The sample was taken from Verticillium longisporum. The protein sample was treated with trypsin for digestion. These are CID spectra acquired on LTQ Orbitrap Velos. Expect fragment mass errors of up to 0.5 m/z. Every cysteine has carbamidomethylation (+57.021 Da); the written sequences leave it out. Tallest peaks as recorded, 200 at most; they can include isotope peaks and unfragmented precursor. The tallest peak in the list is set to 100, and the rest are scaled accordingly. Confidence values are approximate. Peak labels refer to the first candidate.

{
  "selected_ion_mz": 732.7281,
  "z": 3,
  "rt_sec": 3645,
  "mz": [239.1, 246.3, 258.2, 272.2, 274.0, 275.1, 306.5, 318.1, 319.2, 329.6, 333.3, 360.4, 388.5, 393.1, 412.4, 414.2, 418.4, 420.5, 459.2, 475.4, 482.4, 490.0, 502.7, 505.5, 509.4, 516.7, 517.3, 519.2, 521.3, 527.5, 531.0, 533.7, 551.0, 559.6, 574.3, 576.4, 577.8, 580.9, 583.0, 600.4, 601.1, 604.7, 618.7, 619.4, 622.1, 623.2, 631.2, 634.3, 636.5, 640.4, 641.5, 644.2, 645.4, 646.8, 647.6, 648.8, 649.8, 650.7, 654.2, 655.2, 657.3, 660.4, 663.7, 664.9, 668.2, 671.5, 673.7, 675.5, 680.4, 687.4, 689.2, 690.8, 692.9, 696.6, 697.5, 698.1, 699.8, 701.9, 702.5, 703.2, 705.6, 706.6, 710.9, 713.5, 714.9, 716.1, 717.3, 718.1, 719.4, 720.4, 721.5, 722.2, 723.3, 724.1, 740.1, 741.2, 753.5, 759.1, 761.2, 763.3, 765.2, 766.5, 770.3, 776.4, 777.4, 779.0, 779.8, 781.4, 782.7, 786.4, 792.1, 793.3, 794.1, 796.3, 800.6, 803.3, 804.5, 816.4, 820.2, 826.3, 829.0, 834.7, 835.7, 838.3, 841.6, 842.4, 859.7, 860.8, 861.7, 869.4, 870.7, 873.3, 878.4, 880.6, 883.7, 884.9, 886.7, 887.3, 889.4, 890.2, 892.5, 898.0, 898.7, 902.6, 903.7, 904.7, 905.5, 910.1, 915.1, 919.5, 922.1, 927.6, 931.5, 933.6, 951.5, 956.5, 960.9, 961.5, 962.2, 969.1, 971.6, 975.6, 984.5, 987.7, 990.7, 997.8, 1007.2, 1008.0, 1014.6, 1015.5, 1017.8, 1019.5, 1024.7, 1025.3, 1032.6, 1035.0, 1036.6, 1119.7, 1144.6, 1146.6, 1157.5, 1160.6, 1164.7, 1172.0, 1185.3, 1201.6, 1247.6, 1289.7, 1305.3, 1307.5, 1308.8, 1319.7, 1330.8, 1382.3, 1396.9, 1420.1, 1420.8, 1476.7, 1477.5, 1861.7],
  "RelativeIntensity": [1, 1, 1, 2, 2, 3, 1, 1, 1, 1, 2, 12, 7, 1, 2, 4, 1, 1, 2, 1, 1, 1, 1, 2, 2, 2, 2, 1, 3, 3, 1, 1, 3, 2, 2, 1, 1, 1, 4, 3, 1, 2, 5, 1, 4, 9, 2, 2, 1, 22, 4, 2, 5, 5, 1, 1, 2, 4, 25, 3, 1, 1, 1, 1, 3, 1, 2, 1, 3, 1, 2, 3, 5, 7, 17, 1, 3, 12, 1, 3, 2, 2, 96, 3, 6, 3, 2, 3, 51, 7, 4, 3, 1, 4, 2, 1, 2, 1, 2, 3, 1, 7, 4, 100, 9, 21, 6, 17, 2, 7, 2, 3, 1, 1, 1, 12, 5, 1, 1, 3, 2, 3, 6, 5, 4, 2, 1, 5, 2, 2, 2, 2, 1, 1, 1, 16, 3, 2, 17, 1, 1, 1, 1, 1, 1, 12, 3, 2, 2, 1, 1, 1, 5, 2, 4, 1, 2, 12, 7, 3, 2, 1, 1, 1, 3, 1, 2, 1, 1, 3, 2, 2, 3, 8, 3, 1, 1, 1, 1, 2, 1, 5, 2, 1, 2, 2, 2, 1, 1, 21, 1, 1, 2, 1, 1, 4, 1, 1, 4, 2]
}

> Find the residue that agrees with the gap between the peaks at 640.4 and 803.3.
The interval measures 162.9 and matches tyrosine (Y), residue mass 163.1.

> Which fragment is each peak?
y2 +QK 275.1
y6 719.4
y6++ 360.4
y7 +G 776.4
y8 +L 889.4
y10 +QF 1164.7
y10++ 583.0
y12++ +GA 646.8
y13++ +T 697.5
y15++ +LY 835.7
b4 414.2
b6 +LL 640.4
b7 +Y 803.3
b10 +TGA 1032.6
b11 +Q 1160.6
b12 +F 1307.5
b12++ 654.2
b13++ +L 710.9
b16++ +GPY 869.4
b19++ +ALQ 1025.3
b6-NH3 623.2
b7-NH3 786.4
b13-H2O++ 701.9
y14++ or b15-H2O++ 779.0
b17++ or b8 904.7
b9 or b18++ 961.5
b6 M+1 641.5
y6 M+1 720.4
y7 M+1 777.4
b7 M+1 804.5

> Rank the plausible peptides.
LANDLLYTGAQFLGPYALQK, 99%

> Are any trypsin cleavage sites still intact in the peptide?
Missed sites: 0.

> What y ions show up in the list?
y2, y6, y7, y8, y10, y12, y13 and y15.